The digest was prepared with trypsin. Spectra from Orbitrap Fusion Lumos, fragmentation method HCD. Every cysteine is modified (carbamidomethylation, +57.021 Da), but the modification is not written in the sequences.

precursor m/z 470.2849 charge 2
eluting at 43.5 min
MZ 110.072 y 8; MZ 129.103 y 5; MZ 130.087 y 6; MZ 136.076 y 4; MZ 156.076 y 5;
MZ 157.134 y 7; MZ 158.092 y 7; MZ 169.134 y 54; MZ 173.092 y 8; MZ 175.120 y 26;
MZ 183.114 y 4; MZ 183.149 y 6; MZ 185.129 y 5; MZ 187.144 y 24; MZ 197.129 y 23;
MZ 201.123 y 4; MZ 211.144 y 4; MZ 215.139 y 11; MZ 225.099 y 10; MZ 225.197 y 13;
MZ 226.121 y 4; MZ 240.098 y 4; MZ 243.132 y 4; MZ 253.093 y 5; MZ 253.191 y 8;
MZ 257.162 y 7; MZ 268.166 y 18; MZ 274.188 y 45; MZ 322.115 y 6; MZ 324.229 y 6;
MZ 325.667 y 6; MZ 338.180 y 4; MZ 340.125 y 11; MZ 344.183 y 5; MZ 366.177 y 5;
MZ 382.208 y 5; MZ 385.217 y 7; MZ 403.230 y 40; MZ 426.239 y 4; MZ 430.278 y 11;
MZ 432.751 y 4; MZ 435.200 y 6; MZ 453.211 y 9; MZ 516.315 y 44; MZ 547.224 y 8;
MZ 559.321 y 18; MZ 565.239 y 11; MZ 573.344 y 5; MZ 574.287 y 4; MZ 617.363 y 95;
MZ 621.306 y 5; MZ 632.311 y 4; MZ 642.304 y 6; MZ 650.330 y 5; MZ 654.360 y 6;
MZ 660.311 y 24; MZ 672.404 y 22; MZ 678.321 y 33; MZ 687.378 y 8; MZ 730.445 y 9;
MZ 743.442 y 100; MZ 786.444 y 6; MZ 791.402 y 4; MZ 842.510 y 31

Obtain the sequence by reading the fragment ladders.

Precursor m/z 470.2849 at 2+ works out to 938.555 Da neutral mass.

y ions read from the C-terminal end; the starting point is water plus a proton (19.018):
y1 175.120: +156.102 = R
y 430.278: +255.158 = perhaps R + V (order unknown)
y 559.321: +129.043 = E
y 672.404: +113.083 = L/I
y 743.442: +71.038 = A
y 842.510: +99.068 = V
Subtracting the last y ion from MH+: 97.05 = P

We read the b series from the N-terminus, starting from a proton (1.007):
b2 197.129: +196.122 = perhaps P + V (order unknown)
b3 268.166: +71.037 = A

Putting the steps together: PVALE(255.158 Da)R. This is not a full sequence. L = Leu or Ile.

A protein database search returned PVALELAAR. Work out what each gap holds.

Gap 255.158 -> LAA (255.158)
The peptide's calculated mass is 938.555 Da.

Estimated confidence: secure, 99%
Fragment matches:
* 743.44 = y7
* 169.13 = a2
* 842.51 = y8
* 175.12 = y1
* 197.13 = b2
* 672.40 = y6
* 268.17 = b3
* 559.32 = y5
* 430.28 = y4
* 158.09 = y1-NH3